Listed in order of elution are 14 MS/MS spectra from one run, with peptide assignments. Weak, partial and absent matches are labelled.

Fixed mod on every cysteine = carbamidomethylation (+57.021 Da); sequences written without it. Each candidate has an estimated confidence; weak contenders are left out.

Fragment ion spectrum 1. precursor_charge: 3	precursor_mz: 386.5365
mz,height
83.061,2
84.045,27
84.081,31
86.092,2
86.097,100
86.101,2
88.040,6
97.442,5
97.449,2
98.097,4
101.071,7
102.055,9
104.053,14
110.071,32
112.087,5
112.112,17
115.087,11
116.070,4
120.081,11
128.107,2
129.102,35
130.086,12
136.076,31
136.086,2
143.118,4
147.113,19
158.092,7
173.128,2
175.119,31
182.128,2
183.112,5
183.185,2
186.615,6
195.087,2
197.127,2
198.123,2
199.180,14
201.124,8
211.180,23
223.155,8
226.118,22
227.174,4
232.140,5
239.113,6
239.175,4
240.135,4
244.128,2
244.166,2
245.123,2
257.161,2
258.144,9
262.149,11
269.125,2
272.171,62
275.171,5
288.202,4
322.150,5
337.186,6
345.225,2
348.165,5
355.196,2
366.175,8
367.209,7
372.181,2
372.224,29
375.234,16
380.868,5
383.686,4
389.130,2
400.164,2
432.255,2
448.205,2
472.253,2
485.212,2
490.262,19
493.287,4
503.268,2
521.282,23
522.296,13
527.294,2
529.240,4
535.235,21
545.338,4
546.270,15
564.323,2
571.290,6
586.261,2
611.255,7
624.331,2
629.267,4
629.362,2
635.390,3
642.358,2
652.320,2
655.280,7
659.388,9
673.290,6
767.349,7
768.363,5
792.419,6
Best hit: [Delta:H(2)C(2)]-TTHYGSLPQK
Chance of being right: 80%
Peak identities:
84.045,immonium Q-NH3
84.081,immonium K-NH3
86.097,immonium L/I
101.071,immonium Q
110.071,immonium H
129.102,y_1-H2O
130.086,y_1-NH3
136.076,immonium Y
147.113,y_1
186.615,y_3++
201.124,a_2
257.161,y_2-H2O
258.144,y_2-NH3
275.171,y_2
348.165,b_3-H2O
355.196,y_3-NH3
366.175,b_3
372.224,y_3
529.240,b_4
586.261,b_5
629.362,y_6
655.280,b_6-H2O
673.290,b_6
768.363,b_7-H2O
792.419,y_7

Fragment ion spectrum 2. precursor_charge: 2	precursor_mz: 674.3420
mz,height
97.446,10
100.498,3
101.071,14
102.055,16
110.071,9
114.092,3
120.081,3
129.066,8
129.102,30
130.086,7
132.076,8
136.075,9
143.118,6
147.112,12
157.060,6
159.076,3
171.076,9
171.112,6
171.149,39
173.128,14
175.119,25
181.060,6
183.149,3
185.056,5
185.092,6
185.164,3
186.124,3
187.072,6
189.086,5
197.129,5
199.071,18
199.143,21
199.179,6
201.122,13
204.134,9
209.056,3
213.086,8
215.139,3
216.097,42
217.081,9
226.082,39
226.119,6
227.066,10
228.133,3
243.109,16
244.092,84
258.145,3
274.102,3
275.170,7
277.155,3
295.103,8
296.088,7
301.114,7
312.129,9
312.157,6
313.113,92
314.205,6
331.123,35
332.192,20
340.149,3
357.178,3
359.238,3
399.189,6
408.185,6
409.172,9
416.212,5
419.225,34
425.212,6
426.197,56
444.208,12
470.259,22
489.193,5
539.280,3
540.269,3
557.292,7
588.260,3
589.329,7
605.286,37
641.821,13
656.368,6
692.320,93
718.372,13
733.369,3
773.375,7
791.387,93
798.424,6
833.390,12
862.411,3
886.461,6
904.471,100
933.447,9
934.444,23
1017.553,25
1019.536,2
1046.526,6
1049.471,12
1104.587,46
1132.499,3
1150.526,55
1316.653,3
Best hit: N[Deamidated]QSIIVSGESGAGK
Chance of being right: 80%
Alternatives: NQ[Deamidated]SIIVSGESGAGK, 20%
The fragments leave the site open.
Peak identities (top candidate):
101.071,immonium Q
102.055,immonium E
129.066,internal GA
129.102,y_1-H2O
130.086,y_1-NH3
147.112,y_1
159.076,internal GE-CO
173.128,internal SI-CO
186.124,y_2-H2O
187.072,internal GE
189.086,internal ES-CO
199.071,internal ES-H2O
201.122,internal SI
204.134,y_2
216.097,a_2
217.081,internal ES
226.082,b_2-H2O
227.066,b_2-NH3
244.092,b_2
258.145,y_3-NH3
274.102,internal SGE
275.170,y_3
313.113,b_3-H2O
314.205,internal SII
331.123,b_3
332.192,y_4
416.212,a_4
419.225,y_5
426.197,b_4-H2O
444.208,b_4
539.280,b_5-H2O
540.269,b_5-NH3
557.292,b_5
588.260,y_7-NH3
605.286,y_7
692.320,y_8
773.375,y_9-H2O
791.387,y_9
886.461,y_10-H2O
904.471,y_10
1017.553,y_11
1104.587,y_12

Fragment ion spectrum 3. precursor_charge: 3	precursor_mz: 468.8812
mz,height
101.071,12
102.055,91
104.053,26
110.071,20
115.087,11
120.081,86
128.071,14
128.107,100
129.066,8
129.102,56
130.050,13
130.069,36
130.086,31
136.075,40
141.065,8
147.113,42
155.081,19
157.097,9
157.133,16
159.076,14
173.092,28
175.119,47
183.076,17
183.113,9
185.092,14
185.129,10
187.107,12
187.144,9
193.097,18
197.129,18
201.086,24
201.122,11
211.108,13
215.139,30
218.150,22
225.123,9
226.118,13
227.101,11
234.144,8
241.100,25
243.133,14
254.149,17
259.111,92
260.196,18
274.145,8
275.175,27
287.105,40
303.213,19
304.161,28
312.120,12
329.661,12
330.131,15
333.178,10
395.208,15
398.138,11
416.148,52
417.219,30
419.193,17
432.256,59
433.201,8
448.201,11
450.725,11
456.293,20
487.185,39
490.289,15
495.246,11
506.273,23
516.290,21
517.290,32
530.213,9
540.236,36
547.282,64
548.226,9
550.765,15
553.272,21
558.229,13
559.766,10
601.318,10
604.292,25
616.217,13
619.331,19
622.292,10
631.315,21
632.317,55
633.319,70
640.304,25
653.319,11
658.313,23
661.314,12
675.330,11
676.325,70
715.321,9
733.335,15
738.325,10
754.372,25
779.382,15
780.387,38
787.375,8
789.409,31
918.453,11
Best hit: [Delta:H(2)C(2)]-EMEAELEDERK
Chance of being right: 90%
Mass error: -1.5 ppm; Taxon: Mus musculus
Peak identities:
102.055,immonium E
104.053,immonium M
128.071,a_1
129.102,y_1-H2O
130.086,y_1-NH3
147.113,y_1
259.111,a_2
274.145,y_4++
287.105,b_2
303.213,y_2
312.120,internal EAE-H2O
329.661,y_5-H2O++
330.131,internal EAE
395.208,y_6++
398.138,b_3-H2O
416.148,b_3
432.256,y_3
450.725,y_7-H2O++
487.185,b_4
495.246,y_8++
547.282,y_4
550.765,y_9-H2O++
559.766,y_9++
658.313,y_5-H2O
676.325,y_5
789.409,y_6
918.453,y_7

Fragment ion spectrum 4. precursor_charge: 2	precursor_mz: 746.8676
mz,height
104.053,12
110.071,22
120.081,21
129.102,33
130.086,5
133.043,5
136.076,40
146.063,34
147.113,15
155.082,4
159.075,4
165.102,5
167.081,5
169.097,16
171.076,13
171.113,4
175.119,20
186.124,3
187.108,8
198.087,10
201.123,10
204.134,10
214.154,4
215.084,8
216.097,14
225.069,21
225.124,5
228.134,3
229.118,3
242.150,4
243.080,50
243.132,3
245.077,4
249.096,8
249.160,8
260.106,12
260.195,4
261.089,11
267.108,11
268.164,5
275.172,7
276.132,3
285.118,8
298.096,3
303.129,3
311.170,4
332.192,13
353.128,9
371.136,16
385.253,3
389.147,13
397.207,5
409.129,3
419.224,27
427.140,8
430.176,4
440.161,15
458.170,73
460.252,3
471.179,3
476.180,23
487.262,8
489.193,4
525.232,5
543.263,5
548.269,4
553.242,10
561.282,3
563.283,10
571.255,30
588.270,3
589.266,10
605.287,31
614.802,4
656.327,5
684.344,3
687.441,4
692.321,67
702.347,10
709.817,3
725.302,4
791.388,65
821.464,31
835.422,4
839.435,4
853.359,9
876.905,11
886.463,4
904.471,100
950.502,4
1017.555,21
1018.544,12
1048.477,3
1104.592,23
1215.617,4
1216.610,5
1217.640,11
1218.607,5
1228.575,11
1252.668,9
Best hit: [Acetyl]-MSQSIIVSGESGAGK
Chance of being right: 90%
Molecular formula: C61H105N17O24S; Mass error: -2.2 ppm; Taxon: Mus musculus
Peak identities:
104.053,immonium M
129.102,y_1-H2O
130.086,y_1-NH3
146.063,a_1
147.113,y_1
186.124,y_2-H2O
187.108,y_2-NH3
198.087,internal SQ-H2O
201.123,internal SI
204.134,y_2
216.097,internal SQ
243.080,b_2-H2O
261.089,b_2
275.172,y_3
285.118,internal SQS-H2O
303.129,internal SQS
332.192,y_4
371.136,b_3-H2O
389.147,b_3
419.224,y_5
458.170,b_4-H2O
476.180,b_4
548.269,y_6
571.255,b_5-H2O
589.266,b_5
605.287,y_7
684.344,b_6-H2O
692.321,y_8
702.347,b_6
791.388,y_9
886.463,y_10-H2O
904.471,y_10
1017.555,y_11
1104.592,y_12
1215.617,y_13-NH3
1216.610,y_13-NH3 isotope

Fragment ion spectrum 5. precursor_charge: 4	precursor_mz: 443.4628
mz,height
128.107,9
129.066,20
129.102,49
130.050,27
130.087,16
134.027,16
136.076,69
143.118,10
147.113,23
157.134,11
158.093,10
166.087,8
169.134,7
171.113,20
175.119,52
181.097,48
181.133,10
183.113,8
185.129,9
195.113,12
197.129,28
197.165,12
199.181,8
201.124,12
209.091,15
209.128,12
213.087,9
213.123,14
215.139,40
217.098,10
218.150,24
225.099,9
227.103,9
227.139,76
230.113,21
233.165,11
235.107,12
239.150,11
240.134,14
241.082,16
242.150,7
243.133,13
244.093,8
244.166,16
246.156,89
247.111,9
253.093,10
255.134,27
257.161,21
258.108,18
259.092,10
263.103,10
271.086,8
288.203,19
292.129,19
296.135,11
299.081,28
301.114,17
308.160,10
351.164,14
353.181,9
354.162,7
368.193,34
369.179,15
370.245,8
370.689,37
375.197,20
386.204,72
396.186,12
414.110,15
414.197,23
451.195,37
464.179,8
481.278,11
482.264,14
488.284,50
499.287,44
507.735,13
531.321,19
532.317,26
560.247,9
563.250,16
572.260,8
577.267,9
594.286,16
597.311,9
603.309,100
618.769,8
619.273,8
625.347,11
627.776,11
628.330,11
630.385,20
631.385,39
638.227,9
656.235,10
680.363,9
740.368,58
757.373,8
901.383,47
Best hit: no confident match

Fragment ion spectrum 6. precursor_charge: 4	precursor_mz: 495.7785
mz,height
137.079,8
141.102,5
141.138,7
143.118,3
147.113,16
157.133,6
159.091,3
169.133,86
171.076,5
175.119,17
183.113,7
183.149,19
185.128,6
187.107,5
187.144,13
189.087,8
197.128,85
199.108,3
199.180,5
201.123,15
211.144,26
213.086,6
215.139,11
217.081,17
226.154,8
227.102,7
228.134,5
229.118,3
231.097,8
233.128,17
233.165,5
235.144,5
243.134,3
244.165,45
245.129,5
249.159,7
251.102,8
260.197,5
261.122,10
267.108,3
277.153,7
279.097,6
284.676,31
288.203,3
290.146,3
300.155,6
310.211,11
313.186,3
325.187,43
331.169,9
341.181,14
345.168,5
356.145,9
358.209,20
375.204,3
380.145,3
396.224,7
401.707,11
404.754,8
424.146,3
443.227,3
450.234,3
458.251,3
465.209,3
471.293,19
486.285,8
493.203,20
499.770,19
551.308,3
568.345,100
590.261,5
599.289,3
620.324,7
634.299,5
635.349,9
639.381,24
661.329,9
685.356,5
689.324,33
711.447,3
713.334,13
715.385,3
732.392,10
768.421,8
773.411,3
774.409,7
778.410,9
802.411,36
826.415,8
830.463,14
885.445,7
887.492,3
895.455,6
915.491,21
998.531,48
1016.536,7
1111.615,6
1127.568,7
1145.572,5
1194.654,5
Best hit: [Delta:H(2)C(2)]-VAPEEHPVLLTEAPLNPK
Chance of being right: 85%
Mass error: +6.1 ppm
Peak identities:
147.113,y_1
169.133,a_2
183.149,internal PL-CO
187.144,internal LT-CO
197.128,b_2
199.108,internal PE-CO
211.144,internal PL
213.086,internal TE-H2O
215.139,internal LT
226.154,y_2-H2O
227.102,internal PE
228.134,internal LN
231.097,internal TE
244.165,y_2
267.108,internal EH
284.676,y_5++
310.211,internal PVL
325.187,internal PLN
341.181,y_3-NH3
345.168,b_6++
356.145,internal PEE
358.209,y_3
396.224,internal APLN
443.227,b_8++
471.293,y_4
493.203,internal PEEH
499.770,b_9++
568.345,y_5
590.261,internal PEEHP
639.381,y_6
661.329,a_6
689.324,b_6
768.421,y_7
885.445,b_8
998.531,b_9
1111.615,b_10
1194.654,b_11-H2O

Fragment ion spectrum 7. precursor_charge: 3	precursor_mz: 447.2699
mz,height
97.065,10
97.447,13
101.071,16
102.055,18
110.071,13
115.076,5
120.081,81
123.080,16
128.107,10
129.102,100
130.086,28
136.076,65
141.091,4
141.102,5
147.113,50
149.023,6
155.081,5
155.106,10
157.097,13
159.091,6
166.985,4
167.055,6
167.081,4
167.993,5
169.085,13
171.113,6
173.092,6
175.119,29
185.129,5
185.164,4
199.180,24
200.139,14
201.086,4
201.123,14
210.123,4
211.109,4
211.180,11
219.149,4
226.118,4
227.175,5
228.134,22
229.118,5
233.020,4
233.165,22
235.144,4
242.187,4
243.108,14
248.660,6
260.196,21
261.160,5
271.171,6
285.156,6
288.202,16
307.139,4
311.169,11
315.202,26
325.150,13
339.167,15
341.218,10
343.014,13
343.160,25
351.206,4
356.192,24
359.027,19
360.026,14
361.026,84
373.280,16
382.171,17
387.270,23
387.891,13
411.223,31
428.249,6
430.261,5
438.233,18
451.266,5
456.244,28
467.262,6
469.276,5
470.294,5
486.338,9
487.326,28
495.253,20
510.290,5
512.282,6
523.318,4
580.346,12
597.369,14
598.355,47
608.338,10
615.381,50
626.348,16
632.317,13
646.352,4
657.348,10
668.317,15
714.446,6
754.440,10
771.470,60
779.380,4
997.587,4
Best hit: [Acetyl]-GKDLIGVQNLLK
Chance of being right: 75%
Alternatives: GK[Acetyl]DLIGVQNLLK, 10%
The fragments leave the site open.
Taxon: Mus musculus
Peak identities (top candidate):
101.071,immonium Q
129.102,y_1-H2O
130.086,y_1-NH3
147.113,y_1
200.139,a_2
210.123,b_2-H2O
211.109,b_2-NH3
228.134,b_2
242.187,y_2-H2O
260.196,y_2
285.156,internal GVQ
325.150,b_3-H2O
341.218,internal NLL
343.160,b_3
356.192,internal QNL
373.280,y_3
428.249,a_4
438.233,b_4-H2O
456.244,b_4
469.276,internal QNLL
470.294,y_4-NH3
487.326,y_4
598.355,y_5-NH3
608.338,b_6-H2O
615.381,y_5
626.348,b_6
714.446,y_6
754.440,y_7-NH3
771.470,y_7

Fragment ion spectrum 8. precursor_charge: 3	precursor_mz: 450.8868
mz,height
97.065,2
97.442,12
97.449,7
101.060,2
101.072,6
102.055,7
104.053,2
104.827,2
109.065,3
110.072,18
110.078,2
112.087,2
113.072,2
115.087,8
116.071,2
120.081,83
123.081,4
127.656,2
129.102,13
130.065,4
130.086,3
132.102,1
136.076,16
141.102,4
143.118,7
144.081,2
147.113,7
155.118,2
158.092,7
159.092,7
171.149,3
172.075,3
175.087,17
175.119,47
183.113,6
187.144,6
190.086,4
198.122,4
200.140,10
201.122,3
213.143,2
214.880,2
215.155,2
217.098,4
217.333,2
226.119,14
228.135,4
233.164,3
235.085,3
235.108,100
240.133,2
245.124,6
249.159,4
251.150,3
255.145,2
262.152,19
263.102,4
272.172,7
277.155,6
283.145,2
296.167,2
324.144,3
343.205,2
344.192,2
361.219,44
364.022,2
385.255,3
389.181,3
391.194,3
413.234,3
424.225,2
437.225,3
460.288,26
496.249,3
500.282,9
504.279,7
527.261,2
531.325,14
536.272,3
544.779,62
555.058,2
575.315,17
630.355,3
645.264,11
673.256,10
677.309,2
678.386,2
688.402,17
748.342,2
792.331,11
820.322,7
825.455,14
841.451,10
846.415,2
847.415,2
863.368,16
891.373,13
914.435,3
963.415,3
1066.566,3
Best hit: unassigned

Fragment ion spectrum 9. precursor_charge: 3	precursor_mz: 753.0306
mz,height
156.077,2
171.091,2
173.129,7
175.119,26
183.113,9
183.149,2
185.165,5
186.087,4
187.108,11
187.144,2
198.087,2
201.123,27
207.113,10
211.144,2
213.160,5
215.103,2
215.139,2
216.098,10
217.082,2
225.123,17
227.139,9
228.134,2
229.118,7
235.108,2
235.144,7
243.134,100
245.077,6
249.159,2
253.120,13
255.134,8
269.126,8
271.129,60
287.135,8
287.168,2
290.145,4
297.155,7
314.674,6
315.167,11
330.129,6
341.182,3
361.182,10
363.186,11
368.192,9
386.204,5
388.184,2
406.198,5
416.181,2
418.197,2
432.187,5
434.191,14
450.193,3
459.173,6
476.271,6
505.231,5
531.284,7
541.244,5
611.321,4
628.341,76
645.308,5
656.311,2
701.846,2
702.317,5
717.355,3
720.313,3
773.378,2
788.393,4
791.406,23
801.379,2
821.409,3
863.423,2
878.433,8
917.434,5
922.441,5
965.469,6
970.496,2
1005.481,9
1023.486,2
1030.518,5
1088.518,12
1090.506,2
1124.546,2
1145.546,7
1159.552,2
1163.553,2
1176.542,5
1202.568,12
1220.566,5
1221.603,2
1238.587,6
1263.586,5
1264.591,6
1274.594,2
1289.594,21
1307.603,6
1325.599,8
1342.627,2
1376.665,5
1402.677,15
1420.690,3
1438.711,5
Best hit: [Acetyl]-DLYANTVLSGGTTMYPGIADR
Chance of being right: 45%
Alternatives: [Acetyl]-DLYANTVLSGGTTMYPGLADR, 45%
Leucine and isoleucine cannot be told apart here.
Peak identities (top candidate):
173.129,internal TV-CO
175.119,y_1
183.113,internal TV-H2O
185.165,internal VL-CO
186.087,internal AN
198.087,internal NT-H2O
201.123,internal TV
207.113,internal YA-CO
213.160,internal VL
216.098,internal NT
235.108,internal YA
243.134,a_2
253.120,b_2-H2O
269.126,internal ANT-H2O
271.129,b_2
287.135,internal ANT
290.145,y_2
297.155,internal NTV-H2O
314.674,y_6++
315.167,internal NTV
361.182,y_3
386.204,internal ANTV
406.198,a_3
416.181,b_3-H2O
434.191,b_3
505.231,b_4
531.284,y_5
611.321,y_6-NH3
628.341,y_6
702.317,b_6-H2O
720.313,b_6
791.406,y_7
801.379,b_7-H2O
922.441,y_8
1005.481,y_9-H2O
1023.486,y_9
1124.546,y_10
1163.553,y_11-H2O
1220.566,y_12-H2O
1238.587,y_12
1307.603,y_13-H2O
1325.599,y_13
1420.690,y_14-H2O
1438.711,y_14

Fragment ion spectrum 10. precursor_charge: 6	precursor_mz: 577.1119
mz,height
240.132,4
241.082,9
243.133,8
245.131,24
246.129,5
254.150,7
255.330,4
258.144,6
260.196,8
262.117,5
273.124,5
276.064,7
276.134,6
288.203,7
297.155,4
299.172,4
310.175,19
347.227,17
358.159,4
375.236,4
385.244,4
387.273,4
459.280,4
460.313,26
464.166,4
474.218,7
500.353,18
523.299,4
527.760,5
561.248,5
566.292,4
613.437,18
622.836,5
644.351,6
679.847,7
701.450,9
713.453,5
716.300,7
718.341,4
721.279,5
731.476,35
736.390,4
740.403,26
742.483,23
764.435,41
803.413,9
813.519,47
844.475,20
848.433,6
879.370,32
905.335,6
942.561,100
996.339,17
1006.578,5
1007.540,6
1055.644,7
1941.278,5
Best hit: KESESCDCLQGFQLTHSLGGGTGSGMGTLLISK picked at isotope +2
Chance of being right: 90%
Molecular formula: C143H235N41O52S3
Peak identities:
240.132,b_2-H2O
258.144,b_2
347.227,y_3
460.313,y_4
474.218,b_4
561.248,b_5
713.453,y_7-H2O
721.279,b_6
731.476,y_7
996.339,b_8

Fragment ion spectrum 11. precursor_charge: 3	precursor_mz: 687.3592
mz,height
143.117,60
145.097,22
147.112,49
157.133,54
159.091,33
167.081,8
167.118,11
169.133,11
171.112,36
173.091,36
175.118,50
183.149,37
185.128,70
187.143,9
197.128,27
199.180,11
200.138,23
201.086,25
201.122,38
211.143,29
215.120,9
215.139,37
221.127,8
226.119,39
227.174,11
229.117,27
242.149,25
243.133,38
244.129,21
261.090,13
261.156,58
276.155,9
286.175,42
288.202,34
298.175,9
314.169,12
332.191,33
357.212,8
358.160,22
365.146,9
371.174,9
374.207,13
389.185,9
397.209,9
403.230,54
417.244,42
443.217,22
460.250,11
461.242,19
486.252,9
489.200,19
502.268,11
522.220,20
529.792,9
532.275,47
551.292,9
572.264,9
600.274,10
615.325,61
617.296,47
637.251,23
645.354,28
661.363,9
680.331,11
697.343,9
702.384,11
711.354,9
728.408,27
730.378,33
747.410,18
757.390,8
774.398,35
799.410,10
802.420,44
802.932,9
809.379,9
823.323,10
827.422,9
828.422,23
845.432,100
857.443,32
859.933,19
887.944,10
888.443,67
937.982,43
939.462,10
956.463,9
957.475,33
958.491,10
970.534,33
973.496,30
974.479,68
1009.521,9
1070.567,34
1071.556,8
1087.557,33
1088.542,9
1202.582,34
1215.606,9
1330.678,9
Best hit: KMEIDLKDLEAQ[Deamidated]IEAANK
Chance of being right: 99%
Molecular formula: C88H150N22O32S; Mass error: +2.4 ppm; Taxon: Mus musculus
Peak identities:
147.112,y_1
244.129,y_2-NH3
261.156,y_2
314.169,internal LEA
332.191,y_3
357.212,internal DLK
358.160,internal EID
371.174,b_3-H2O
389.185,b_3
403.230,y_4
486.252,internal KDLE
489.200,internal MEID
502.268,b_4
532.275,y_5
600.274,b_5-NH3
617.296,b_5
645.354,y_6
702.384,a_6
730.378,b_6
774.398,y_7
827.422,y_8-H2O
828.422,y_8-NH3
845.432,y_8
956.463,b_8-NH3
957.475,b_17++
973.496,b_8
974.479,y_9
1087.557,y_10
1202.582,y_11
1215.606,b_10
1330.678,y_12

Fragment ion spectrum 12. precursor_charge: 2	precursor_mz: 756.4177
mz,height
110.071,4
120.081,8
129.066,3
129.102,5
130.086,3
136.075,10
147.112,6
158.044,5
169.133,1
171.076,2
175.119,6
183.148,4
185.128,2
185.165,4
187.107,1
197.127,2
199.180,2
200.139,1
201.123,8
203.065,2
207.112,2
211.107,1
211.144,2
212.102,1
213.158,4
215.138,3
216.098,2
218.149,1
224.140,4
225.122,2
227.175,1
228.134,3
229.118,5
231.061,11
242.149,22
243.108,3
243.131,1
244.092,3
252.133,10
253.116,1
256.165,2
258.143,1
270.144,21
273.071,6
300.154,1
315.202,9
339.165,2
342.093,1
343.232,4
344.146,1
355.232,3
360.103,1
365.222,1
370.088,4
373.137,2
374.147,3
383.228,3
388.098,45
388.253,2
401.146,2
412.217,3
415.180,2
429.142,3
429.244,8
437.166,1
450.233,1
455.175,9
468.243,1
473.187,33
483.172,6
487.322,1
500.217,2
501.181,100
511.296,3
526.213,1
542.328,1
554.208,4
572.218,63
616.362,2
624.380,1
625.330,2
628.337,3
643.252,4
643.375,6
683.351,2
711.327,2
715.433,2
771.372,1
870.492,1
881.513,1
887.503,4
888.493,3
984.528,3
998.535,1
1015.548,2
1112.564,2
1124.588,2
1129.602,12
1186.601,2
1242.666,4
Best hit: [Acetyl]-NLINQMLTINPAK
Chance of being right: 85%
Molecular formula: C66H114N18O20S; Mass error: +2.0 ppm
Peak identities:
129.066,a_1
129.102,y_1-H2O
130.086,y_1-NH3
147.112,y_1
200.139,y_2-H2O
201.123,y_2-NH3
218.149,y_2
242.149,a_2
252.133,b_2-H2O
253.116,b_2-NH3
270.144,b_2
315.202,y_3
355.232,a_3
374.147,internal NQM
383.228,b_3
412.217,y_4-NH3
429.244,y_4
542.328,y_5
625.330,b_5
643.375,y_6
887.503,y_8
998.535,y_9-NH3
1015.548,y_9
1112.564,y_10-NH3
1129.602,y_10

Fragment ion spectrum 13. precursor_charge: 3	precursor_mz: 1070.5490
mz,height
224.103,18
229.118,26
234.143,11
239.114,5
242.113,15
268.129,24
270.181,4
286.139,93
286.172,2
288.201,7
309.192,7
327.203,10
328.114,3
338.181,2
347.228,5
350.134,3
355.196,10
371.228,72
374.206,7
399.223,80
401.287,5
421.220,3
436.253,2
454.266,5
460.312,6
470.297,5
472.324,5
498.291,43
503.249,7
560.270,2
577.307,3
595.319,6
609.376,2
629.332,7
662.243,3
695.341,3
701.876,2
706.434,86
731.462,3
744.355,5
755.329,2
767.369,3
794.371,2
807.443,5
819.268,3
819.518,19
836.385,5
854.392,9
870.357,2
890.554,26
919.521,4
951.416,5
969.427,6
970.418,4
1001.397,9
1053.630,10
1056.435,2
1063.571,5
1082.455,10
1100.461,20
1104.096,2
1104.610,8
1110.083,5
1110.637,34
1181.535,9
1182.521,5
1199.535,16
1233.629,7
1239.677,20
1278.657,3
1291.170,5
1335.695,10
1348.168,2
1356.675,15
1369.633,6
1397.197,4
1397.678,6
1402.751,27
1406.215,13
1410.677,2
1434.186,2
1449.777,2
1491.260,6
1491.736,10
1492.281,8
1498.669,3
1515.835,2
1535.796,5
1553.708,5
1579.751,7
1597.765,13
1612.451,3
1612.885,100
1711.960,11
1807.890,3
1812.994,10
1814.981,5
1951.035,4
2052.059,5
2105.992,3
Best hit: [Delta:H(2)C(2)]-TTGIVMDSGDGVTHTVPIYEGYALPHAILR
Chance of being right: 90%
Mass error: +0.8 ppm
Peak identities:
229.118,b_2
239.114,internal TH
268.129,b_3-H2O
270.181,internal GIV
286.139,b_3
288.201,y_2
338.181,internal VTH
350.134,internal YEG
371.228,a_4
374.206,internal PIY
399.223,b_4
401.287,y_3
470.297,a_5
472.324,y_4
498.291,b_5
503.249,internal PIYE
560.270,internal PIYEG
609.376,y_5
629.332,b_6
701.876,y_12++
706.434,y_6
744.355,b_7
819.518,y_7
890.554,y_8
1053.630,y_9
1104.096,y_20++
1110.637,y_10
1233.629,y_23++
1239.677,y_11
1291.170,y_24++
1348.168,y_25-NH3++
1356.675,y_25++
1397.197,y_26-H2O++
1397.678,y_26-NH3++
1402.751,y_12
1406.215,y_26++
1491.260,y_28++
1498.669,b_15
1515.835,y_13
1579.751,b_16-H2O
1597.765,b_16
1612.885,y_14
1711.960,y_15
1807.890,b_18
1812.994,y_16

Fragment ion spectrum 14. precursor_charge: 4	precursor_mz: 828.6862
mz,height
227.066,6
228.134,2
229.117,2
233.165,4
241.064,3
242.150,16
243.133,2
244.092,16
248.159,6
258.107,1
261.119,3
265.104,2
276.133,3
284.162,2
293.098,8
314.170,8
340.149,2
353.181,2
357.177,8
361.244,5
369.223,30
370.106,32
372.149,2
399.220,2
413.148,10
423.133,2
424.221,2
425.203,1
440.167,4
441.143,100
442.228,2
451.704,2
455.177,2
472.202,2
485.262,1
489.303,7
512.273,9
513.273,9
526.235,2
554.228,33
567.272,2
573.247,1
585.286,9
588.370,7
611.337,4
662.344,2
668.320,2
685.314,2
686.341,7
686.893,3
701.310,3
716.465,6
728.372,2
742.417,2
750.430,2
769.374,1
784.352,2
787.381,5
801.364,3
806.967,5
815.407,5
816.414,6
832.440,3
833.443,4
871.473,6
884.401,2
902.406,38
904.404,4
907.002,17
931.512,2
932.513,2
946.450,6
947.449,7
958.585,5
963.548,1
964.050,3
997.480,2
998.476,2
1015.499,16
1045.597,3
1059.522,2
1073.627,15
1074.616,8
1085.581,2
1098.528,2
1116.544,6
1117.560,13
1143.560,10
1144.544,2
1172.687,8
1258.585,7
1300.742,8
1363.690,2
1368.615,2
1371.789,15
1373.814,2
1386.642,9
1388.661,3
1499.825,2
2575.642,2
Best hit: [Acetyl]-KLDGETTDLQDQIAELQAQVDELKVQLTK
Chance of being right: 85%
Molecular formula: C142H239N37O53; Mass error: +0.4 ppm; Taxon: Mus musculus
Peak identities:
248.159,y_2
314.170,internal IAE
357.177,internal DLQ
361.244,y_3
372.149,internal QDQ
399.220,b_3
442.228,internal QIAE
451.704,b_8++
472.202,internal DLQD
489.303,y_4
567.272,b_5-H2O
585.286,b_5
588.370,y_5
668.320,b_6-H2O
685.314,b_12-NH3++
686.341,b_6
716.465,y_6
750.430,y_13++
769.374,b_7-H2O
787.381,b_7
806.967,y_14++
871.473,y_15++
884.401,b_8-H2O
902.406,b_8
907.002,y_16++
958.585,y_8
963.548,y_17++
964.050,y_17++ isotope
997.480,b_9-H2O
998.476,b_9-NH3
1015.499,b_9
1073.627,y_9
1143.560,b_10
1172.687,y_10
1258.585,b_11
1300.742,y_11
1368.615,b_12-H2O
1371.789,y_12
1386.642,b_12
1499.825,y_13

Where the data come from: Sample: Mus musculus. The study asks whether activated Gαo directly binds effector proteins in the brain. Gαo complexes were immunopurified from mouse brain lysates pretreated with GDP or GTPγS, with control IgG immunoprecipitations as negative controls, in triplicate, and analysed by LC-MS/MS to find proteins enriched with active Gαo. Sample conditions: material: whole brain lysate immunoprecipitate; treatment: anti-Gαo IP, GTPγS; dose: 100 µM nucleotide; extract: gel plug in-gel tryptic digest. Digestion was done with trypsin. Recorded with HCD fragmentation (instrument: Q Exactive Plus).